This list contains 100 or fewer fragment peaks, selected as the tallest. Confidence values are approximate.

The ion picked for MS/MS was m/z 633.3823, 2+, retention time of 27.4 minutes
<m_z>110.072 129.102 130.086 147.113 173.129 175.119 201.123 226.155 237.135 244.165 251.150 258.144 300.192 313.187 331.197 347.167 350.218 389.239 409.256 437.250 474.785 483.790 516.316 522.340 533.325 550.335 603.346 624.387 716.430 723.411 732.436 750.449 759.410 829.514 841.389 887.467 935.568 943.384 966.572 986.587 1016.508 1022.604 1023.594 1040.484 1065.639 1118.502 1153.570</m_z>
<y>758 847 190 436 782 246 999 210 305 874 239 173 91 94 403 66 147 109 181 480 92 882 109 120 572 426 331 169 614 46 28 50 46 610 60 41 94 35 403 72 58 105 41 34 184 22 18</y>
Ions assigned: {"201.123": "b2+", "483.790": "y9++", "244.165": "y2+", "129.102": "y1-H2O+", "173.129": "a2+", "110.072": "Imm-H", "716.430": "y7+", "829.514": "y8+", "533.325": "y10++", "437.250": "b4+", "147.113": "y1+", "550.335": "b5+", "966.572": "y9+", "331.197": "y3+", "603.346": "y6+", "237.135": "int VH", "251.150": "int HL", "226.155": "y2-H2O+", "130.086": "y1-NH3+", "1065.639": "y10+", "409.256": "a4+", "258.144": "int LSG", "350.218": "int VHL", "522.340": "a5+", "516.316": "y5+", "1022.604": "b10+", "935.568": "b9+", "313.187": "y3-H2O+", "474.785": "y9-H2O++", "300.192": "b3+", "750.449": "b7+", "732.436": "b7-H2O+"}
Top candidate: TVVHLLSGKSPK
ID confidence: 99%
Intensity explained: 92% | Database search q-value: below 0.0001 | Protein match: Treacle protein (Tcof1, O08784) | Organism: Mus musculus | Measured neutral mass: 1264.750 Da | Stretches of unproven order: T1-V2, G8-K9

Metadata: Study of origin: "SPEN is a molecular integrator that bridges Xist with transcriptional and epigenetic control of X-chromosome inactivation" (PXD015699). The sample material stems from Mus musculus. Sample conditions: material: nuclear extract; extract: GFP-trap immunoprecipitate. Digestion enzyme: trypsin. Spectra from Q Exactive HF-X, fragmentation method HCD.